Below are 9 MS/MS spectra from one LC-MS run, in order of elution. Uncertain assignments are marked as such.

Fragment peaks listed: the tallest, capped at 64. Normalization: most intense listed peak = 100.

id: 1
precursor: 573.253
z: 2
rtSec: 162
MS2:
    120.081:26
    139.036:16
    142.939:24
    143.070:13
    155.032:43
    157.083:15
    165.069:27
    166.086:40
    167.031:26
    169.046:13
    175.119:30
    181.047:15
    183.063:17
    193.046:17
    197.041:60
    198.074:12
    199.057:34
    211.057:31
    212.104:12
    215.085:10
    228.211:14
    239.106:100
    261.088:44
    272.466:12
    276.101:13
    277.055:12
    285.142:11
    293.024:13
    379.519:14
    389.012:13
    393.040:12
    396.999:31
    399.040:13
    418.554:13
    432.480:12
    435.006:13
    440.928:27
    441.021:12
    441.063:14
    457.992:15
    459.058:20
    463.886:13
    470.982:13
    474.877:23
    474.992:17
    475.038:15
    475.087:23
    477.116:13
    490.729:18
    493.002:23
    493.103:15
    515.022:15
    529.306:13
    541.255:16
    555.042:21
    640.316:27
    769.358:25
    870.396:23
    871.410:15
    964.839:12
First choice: M(ox)QTEAQHER (confidence 90%)
Fragment matches: 175.119: y(1); 640.316: y(5); 769.358: y(6); 490.729: y(8)-H2O++; 541.255: prec-CH4SO++; 276.101: b(2); 212.104: b(2)-CH4SO; 285.142: y(4)++

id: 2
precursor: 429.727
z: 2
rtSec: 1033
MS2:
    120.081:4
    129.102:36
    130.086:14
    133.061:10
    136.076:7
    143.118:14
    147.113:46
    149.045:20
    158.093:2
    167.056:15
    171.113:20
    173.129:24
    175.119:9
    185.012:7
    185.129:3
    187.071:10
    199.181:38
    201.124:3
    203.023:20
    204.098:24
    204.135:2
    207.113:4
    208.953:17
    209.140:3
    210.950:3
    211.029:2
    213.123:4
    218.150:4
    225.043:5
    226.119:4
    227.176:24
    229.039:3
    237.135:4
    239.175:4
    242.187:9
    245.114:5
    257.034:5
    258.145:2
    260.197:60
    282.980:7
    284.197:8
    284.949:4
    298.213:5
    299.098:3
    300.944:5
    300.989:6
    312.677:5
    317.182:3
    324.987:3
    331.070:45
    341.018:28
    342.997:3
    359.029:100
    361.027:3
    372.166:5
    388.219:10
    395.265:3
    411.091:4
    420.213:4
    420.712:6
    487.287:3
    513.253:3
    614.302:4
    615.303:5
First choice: AYHVPSGK (confidence 90%)
Fragment matches: 147.113: y(1); 129.102: y(1)-H2O; 130.086: y(1)-NH3; 388.219: y(4); 136.076: imm Y; 372.166: b(3); 312.677: y(6)++; 207.113: a(2); 487.287: y(5); 204.135: y(2)

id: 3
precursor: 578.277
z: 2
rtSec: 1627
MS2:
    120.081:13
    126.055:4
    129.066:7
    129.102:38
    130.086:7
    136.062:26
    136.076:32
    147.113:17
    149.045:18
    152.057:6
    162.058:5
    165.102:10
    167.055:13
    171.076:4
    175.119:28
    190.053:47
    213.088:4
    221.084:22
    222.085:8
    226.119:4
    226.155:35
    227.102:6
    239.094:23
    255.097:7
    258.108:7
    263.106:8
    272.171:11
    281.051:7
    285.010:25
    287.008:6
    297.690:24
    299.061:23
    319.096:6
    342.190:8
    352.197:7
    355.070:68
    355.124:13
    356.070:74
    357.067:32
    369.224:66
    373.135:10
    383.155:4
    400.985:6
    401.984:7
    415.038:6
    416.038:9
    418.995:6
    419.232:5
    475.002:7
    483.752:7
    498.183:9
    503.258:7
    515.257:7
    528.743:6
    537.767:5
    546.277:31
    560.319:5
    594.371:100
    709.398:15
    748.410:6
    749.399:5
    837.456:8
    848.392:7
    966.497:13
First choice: (ac)-M(ox)EQDPKPPR (confidence 99%)
Fragment matches: 594.371: y(5); 369.224: y(3); 190.053: b(1); 546.277: prec-CH4SO++; 175.119: y(1); 297.690: y(5)++; 709.398: y(6); 355.124: internal EQD-H2O; 966.497: y(8); 272.171: y(2); 373.135: internal EQD; 498.183: b(4)-CH4SO; 837.456: y(7); 483.752: y(8)++; 352.197: y(3)-NH3; 255.097: b(2)-CH4SO; 319.096: b(2); 162.058: a(1); 419.232: y(7)++; 383.155: b(3)-CH4SO

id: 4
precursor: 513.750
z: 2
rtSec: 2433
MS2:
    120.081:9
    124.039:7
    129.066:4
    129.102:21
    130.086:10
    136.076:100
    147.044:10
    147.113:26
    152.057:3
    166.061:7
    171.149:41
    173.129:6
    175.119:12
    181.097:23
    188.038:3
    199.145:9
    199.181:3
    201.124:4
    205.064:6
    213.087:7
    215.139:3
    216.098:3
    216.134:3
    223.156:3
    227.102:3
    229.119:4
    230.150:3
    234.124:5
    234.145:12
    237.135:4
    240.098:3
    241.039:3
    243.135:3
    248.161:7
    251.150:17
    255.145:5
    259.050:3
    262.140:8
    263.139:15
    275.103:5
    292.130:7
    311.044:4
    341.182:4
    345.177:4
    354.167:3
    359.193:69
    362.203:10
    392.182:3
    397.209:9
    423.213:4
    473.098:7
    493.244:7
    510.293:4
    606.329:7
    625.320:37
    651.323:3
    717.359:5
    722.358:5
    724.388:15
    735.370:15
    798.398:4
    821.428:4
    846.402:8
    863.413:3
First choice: YVPSSGMSAK (confidence 70%); M(ox)ATTMIQSK (confidence 5%); something else (confidence 25%)
Another sequence also explains some of the peaks.
Fragment matches, assuming the first: 136.076: imm Y; 147.113: y(1); 129.102: y(1)-H2O; 263.139: b(2); 130.086: y(1)-NH3; 846.402: y(9)-NH3; 493.244: y(5); 423.213: y(9)-H2O++; 201.124: y(2)-NH3; 863.413: y(9)

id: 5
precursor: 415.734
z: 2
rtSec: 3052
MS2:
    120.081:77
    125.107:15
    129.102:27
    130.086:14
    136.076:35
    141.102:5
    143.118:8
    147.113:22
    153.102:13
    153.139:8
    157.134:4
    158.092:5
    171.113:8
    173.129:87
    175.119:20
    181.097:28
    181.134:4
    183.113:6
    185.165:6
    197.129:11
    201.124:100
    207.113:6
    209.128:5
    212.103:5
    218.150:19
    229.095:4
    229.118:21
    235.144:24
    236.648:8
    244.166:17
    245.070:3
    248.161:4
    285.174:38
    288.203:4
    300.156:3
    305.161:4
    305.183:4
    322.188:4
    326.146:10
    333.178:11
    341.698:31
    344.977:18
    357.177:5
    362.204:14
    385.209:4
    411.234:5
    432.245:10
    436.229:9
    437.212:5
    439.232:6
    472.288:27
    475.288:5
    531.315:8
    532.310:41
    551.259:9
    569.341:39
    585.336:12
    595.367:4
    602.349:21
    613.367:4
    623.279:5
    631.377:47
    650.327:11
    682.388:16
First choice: DLAVVDAK (confidence 99%)
Fragment matches: 201.124: a(2); 129.102: y(1)-H2O; 147.113: y(1); 229.118: b(2); 602.349: y(6); 218.150: y(2); 130.086: y(1)-NH3; 333.178: y(3); 432.245: y(4); 531.315: y(5); 385.209: internal AVVD; 300.156: b(3)

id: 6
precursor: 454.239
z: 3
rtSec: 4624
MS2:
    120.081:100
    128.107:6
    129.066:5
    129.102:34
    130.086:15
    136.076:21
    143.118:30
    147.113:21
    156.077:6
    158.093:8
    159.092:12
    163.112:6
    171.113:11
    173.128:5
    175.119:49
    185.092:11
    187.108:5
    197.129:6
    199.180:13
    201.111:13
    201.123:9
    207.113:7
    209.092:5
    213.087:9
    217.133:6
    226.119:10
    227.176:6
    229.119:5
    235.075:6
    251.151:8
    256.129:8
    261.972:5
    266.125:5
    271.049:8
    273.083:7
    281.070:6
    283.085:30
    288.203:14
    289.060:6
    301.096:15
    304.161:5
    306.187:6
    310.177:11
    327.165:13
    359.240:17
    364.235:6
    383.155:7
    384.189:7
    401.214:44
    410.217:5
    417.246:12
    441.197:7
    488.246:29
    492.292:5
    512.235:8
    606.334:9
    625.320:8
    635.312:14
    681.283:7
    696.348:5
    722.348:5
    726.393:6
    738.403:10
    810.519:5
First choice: LLHQFSFSPER (confidence 99%)
Fragment matches: 120.081: imm F; 175.119: y(1); 401.214: y(3); 488.246: y(4); 635.312: y(5); 201.111: y(3)++; 199.180: a(2); 158.093: y(1)-NH3; 384.189: y(3)-NH3; 364.235: b(3); 227.176: b(2); 726.393: b(6); 492.292: b(4); 722.348: y(6); 304.161: y(2)

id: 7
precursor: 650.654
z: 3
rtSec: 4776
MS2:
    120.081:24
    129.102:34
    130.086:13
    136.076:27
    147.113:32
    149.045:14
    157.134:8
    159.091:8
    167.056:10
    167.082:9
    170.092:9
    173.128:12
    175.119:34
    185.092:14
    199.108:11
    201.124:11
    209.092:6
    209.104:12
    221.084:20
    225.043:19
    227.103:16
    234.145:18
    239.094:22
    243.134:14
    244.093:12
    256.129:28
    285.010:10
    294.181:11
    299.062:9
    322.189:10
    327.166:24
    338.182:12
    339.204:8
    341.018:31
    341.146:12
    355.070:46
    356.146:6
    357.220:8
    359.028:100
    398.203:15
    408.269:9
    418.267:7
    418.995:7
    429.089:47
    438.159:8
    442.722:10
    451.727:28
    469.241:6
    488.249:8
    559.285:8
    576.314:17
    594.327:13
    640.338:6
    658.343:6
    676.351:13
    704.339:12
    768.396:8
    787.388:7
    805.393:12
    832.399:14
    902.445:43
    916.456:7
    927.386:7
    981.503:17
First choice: QPLPSAPENNPEEELASK (confidence 90%)
Fragment matches: 902.445: y(8); 129.102: y(1)-H2O; 147.113: y(1); 256.129: internal PSA; 451.727: y(8)++; 234.145: y(2); 576.314: b(6)-H2O; 594.327: b(6); 676.351: y(6); 130.086: y(1)-NH3; 805.393: y(7); 341.146: internal PEN; 201.124: y(4)-NH3++; 442.722: y(8)-H2O++; 339.204: b(3); 418.267: y(4); 787.388: y(7)-H2O; 916.456: b(9)-H2O; 658.343: y(6)-H2O; 209.092: b(2)-NH3; 356.146: internal PEE

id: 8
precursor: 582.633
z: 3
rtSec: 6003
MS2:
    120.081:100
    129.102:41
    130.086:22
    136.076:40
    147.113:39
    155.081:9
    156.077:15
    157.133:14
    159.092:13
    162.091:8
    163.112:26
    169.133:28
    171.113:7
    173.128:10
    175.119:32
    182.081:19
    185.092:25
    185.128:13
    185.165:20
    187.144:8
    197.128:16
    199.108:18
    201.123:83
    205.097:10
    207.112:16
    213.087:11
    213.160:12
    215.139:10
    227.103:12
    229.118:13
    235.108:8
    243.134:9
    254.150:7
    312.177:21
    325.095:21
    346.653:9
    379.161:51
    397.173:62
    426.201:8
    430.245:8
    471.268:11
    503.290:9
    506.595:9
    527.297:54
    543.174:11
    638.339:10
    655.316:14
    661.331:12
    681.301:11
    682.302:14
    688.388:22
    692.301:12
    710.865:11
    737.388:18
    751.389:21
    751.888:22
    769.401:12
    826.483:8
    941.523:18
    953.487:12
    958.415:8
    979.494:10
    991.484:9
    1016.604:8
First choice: DLPVNDEHVTVPPWK (confidence 99%)
Fragment matches: 201.123: a(2); 527.297: y(4); 129.102: y(1)-H2O; 147.113: y(1); 130.086: y(1)-NH3; 207.112: y(3)-NH3++; 159.092: imm W; 229.118: b(2); 692.301: internal PVNDEH; 661.331: y(11)++; 710.865: y(12)++; 506.595: y(13)+++; 430.245: y(3); 826.483: y(7); 426.201: internal PVND

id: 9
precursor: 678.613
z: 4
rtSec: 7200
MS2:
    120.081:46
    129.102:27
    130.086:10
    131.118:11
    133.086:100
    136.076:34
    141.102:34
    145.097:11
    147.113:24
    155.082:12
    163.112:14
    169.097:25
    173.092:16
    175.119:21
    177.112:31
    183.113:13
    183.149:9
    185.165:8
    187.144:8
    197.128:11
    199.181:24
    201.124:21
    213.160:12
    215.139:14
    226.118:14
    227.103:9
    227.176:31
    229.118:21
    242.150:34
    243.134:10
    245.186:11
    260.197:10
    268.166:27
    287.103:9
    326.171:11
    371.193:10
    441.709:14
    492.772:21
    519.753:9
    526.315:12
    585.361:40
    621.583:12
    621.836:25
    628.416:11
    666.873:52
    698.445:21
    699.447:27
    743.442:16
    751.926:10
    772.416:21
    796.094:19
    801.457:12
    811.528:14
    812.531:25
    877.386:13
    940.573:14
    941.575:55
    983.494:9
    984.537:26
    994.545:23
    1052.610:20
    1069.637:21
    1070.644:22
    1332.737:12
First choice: LDPAGAAETFHVGLPGALGGHDGLGLLR (confidence 90%)
Fragment matches: 666.873: y(14)++; 120.081: imm F; 242.150: internal GAL; 268.166: internal GLP; 621.836: y(26)++++ M+1; 994.545: y(10); 772.416: y(24)+++; 175.119: y(1); 229.118: b(2); 201.124: a(2); 796.094: y(25)+++; 743.442: y(7); 226.118: internal PAG; 621.583: y(26)++++; 1332.737: y(14); 801.457: y(17)++; 326.171: b(3); 628.416: y(6); 751.926: y(16)++
Looks chimeric with: ATLQEILPEVLK, 2+, precursor 677.40. Ions: 147.113: y(1); 173.092: b(2); 260.197: y(2); 585.361: y(5); 698.445: y(6); 811.528: y(7); 940.573: y(8)

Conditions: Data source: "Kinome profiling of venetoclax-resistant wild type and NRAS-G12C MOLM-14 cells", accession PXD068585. The sample under study is from Homo sapiens. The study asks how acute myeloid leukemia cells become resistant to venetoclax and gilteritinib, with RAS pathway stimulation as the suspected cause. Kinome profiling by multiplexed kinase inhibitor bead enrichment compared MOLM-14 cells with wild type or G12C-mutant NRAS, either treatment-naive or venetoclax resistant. Sample details: strain: MOLM-14; material: cells; genotype: NRAS G12C; extract: multiplexed kinase inhibitor bead enrichment. Enzymatic digestion was performed using trypsin. Run on Q Exactive HF, fragmented with HCD.